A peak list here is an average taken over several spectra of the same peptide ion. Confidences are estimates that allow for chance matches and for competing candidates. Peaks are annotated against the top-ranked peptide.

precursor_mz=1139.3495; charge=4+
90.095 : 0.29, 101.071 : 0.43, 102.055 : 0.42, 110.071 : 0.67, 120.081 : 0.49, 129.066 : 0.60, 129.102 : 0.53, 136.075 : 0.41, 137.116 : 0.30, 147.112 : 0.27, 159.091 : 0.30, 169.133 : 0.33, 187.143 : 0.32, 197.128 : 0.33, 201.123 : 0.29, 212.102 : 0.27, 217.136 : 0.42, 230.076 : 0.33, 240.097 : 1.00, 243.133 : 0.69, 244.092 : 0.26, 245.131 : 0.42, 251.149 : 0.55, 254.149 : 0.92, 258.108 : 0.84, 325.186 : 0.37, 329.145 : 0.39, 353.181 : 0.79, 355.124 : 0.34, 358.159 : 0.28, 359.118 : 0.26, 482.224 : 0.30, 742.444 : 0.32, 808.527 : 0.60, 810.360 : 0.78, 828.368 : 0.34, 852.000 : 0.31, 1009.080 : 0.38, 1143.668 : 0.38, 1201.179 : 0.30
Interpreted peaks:
147.112	y1 +K
187.143	y3(2+) +LI
808.527	y7
852.000	y15(2+)
1009.080	y19(2+)
1143.668	y22(2+) +GLV
1201.179	y23(2+) +D
240.097	b2 +E[-18.0106]Q
353.181	b3 +L
482.224	b4 +E
810.360	b7 +DNV
129.102	y1-H2O
212.102	a2
325.186	a3
329.145	internal DNV
358.159	internal LED
359.118	internal EDN
101.071	Imm-Q
102.055	Imm-E
110.071	Imm-H
Putative peptide: E[-18.0106]QLEDNVVLGTLM[+15.9949]LEQDEVDGLVSGAVHTTANTIRPPLQLIK
Est. probability: 0.90
Modified residues: cyclisation to pyroglutamate on E1 and oxidation on M13
Chemical formula: C198H329N53O67S
Explained intensity: 51%
From protein: Phosphate acetyltransferase (pta, P0A9M8)
Protein positions: 488-529
Organism: Escherichia coli

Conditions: Sample: Escherichia coli. Peptide fragmentation: HCD.